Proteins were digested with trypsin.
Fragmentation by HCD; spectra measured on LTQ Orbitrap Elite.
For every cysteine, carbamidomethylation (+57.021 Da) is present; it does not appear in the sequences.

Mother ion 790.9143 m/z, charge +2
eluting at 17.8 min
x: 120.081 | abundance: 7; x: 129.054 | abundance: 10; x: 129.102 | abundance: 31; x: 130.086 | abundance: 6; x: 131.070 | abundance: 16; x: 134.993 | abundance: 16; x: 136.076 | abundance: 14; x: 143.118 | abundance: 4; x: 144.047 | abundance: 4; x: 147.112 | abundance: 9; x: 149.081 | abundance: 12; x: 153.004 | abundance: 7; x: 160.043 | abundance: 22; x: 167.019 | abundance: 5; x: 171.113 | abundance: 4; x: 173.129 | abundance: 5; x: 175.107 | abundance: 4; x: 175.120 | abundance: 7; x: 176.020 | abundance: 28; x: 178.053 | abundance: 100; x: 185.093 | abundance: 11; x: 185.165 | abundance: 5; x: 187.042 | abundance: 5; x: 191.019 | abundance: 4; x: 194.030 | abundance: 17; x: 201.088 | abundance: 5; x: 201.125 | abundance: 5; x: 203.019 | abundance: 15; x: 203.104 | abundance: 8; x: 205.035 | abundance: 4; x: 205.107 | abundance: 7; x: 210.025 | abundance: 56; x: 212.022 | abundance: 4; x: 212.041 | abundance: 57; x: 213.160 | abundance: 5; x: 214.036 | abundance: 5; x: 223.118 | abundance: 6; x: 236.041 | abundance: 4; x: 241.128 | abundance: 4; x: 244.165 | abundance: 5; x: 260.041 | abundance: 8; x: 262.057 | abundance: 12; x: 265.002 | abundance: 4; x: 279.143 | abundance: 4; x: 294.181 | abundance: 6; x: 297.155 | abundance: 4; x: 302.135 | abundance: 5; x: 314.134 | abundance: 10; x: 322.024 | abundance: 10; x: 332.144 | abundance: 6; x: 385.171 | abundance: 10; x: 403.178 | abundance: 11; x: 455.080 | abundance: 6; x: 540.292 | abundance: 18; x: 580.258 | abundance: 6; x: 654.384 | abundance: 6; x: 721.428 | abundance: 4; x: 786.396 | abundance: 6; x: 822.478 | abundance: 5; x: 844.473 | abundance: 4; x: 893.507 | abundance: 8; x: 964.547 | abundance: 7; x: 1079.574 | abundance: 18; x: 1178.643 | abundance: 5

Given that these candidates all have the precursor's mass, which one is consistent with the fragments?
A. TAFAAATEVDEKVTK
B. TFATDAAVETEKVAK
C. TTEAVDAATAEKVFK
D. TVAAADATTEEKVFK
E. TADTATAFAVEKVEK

Selected: C, TTEAVDAATAEKVFK. Count of matched b and y ions: 1 for A, 1 for B, 12 for C, 3 for D and 1 for E.

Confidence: confident
Peaks accounted for: immonium F (120.081) | y1-18 (129.102) | y1-17 (130.086) | y1 (147.112) | a2 (175.107) | b2-18 (185.093) | b2 (203.104) | y2 (294.181) | internal-TEA (302.135) | b3-18 (314.134) | b3 (332.144) | b4-18 (385.171) | b4 (403.178) | y10^2+ (540.292) | y6 (721.428) | y7 (822.478) | y8 (893.507) | y9 (964.547) | y10 (1079.574) | y11 (1178.643)